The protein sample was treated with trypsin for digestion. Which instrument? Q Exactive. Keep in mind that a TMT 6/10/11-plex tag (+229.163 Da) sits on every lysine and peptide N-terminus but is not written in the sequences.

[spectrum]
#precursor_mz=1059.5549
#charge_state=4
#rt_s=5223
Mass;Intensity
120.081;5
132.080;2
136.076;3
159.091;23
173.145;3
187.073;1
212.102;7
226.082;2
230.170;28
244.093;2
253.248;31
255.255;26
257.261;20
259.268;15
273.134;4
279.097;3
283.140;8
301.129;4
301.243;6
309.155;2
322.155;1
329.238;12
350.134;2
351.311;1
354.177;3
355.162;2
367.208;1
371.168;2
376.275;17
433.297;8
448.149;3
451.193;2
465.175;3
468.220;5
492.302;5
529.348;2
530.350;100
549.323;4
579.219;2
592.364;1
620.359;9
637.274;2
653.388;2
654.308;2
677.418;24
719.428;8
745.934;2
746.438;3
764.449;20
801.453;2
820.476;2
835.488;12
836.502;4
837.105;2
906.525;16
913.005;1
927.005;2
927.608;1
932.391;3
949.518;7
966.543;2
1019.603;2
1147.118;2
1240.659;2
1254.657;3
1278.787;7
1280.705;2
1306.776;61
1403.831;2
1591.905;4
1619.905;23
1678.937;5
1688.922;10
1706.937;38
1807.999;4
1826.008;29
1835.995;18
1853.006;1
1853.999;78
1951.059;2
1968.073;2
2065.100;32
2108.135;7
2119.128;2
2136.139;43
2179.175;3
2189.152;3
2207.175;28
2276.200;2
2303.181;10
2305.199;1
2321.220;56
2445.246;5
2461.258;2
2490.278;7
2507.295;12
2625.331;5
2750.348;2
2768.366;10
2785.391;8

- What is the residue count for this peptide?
  Residue count: 34.

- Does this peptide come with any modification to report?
  None.

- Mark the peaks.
  Imm-F	120.08
Imm-Y	136.08
Imm-W	159.09
internal DA	187.07
internal PN	212.10
whole tag	230.17
internal NW-28	273.13
internal YD	279.10
internal PNA	283.14
internal NW	301.13
a1	301.24
b1	329.24
internal YDA	350.13
internal PNAA	354.18
internal NAAN	371.17
y1	376.28
y2	433.30
internal WYD	465.18
internal PNAAN	468.22
b2	492.30
y3	530.35
b3	549.32
internal NWYD	579.22
a4	592.36
b4	620.36
y4	677.42
b5	719.43
b10(2+)	745.93
y5-18	746.44
y5	764.45
b11-18(2+)	801.45
b6	820.48
y6	835.49
y7	906.53
b7	949.52
y8	1019.60
a8	1278.79
y11	1280.71
b8	1306.78
b9	1403.83
a11	1591.91
b11	1619.91
a12	1678.94
b12-18	1688.92
b12	1706.94
a13	1826.01
b13-18	1836.00
b13	1854.00
b14	1951.06
b15	2065.10
a16	2108.14
b16-17	2119.13
b16	2136.14
a17	2179.18
b17-18	2189.15
b17	2207.18
b18	2321.22
b19-17	2490.28
b19	2507.30
b21-17	2768.37
b21	2785.39

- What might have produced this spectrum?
  VYGAVTEKPSESFPNAANWYDAVSSSLAASFPGK, high, 99%

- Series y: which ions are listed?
  y1, y2, y3, y4, y5, y6, y7, y8 and y11.

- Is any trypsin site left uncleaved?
  Count: 0.

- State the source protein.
  Translation elongation factor EF1B beta/delta subunit guanine nucleotide exchange domain-containing protein (KIW84_020638, A0A9D4Y628, Pisum sativum), residues 39 to 72.

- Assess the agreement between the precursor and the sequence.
  Calculated m/z: 1059.5531; error: +1.7 ppm.